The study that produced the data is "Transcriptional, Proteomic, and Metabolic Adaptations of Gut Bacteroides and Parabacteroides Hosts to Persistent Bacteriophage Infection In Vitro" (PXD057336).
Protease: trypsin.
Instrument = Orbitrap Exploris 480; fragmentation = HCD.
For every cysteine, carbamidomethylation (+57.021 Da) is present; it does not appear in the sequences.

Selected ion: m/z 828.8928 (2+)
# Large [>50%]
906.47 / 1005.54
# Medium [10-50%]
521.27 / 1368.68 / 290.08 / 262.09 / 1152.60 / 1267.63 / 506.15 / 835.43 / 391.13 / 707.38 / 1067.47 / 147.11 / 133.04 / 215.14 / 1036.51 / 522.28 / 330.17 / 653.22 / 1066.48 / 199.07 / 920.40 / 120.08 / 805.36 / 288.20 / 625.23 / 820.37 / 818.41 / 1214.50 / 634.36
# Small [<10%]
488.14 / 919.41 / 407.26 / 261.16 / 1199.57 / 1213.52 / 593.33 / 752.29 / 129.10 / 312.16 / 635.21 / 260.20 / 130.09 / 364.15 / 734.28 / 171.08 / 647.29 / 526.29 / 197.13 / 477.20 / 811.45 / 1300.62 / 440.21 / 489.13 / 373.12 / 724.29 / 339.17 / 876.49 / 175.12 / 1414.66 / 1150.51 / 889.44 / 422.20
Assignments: 147.11: y(1) +K, 261.16: y(2) +N, 521.27: y(4) +PY, 634.36: y(5) +L, 1036.51: y(8) +CEI, 1199.57: y(9) +Y, 1300.62: y(10) +T, 1414.66: y(11) +N, 129.10: y(1)-H2O, 130.09: y(1)-NH3, 339.17: b(3)-H2O, 440.21: b(4)-H2O, 215.14: a(2), 133.04: Imm-C(cam)
Suggested sequence: ELNTYCEILPYNK, probability 90%
Mods: only the fixed ones
Elemental formula: C74H113N17O24S
Calculated monoisotopic mass: 1655.7865 Da
Error: -9.3 ppm
Explained intensity: 19%
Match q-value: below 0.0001
Stretches of unproven order: E1-L2, C6-I8, P10-Y11
Probable co-eluting peptide: CETDFVAQNADFIK (2+, m/z 829.38): 260.20: y(2), 290.08: b(2), 391.13: b(3), 407.26: y(3), 506.15: b(4), 593.33: y(5), 653.22: b(5), 752.29: b(6), 835.43: y(7), 906.47: y(8), 1005.54: y(9), 1152.60: y(10), 1267.63: y(11), 1368.68: y(12)